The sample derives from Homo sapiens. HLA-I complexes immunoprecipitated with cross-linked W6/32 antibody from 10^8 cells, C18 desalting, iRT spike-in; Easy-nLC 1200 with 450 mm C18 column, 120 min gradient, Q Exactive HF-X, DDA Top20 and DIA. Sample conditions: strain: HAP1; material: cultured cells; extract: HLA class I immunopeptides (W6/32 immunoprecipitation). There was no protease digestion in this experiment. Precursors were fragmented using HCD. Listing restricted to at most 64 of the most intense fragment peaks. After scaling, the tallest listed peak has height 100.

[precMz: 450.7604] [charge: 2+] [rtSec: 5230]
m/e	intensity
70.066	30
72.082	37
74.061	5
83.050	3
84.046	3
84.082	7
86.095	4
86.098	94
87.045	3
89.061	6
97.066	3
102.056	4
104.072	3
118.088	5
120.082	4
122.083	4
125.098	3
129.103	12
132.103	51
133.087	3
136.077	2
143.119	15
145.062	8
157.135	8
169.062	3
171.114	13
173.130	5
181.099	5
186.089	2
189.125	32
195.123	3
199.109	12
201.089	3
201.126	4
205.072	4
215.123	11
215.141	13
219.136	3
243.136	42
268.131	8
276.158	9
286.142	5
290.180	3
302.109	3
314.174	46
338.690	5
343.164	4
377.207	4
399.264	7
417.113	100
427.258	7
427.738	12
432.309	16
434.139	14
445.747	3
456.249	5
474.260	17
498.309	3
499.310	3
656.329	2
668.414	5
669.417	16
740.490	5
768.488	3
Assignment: LEAIPTSGL
Confidence: 60%
Alternatives: LEALPTGTV (prob. 35%)
Matched peaks (first sequence): 132.103 y1; 189.125 y2; 276.158 y3; 377.207 y4; 474.260 y5; 243.136 b2; 314.174 b3; 427.258 b4; 171.114 y2-H2O; 456.249 y5-H2O; 215.141 a2; 399.264 a4; 145.062 internal SG; 181.099 internal PT-H2O; 199.109 internal PT; 201.089 internal EA; 268.131 internal PTS-H2O; 286.142 internal PTS; 343.164 internal PTSG; 70.066 immonium P; 74.061 immonium T; 84.046 immonium E-H2O; 86.098 immonium L/I; 102.056 immonium E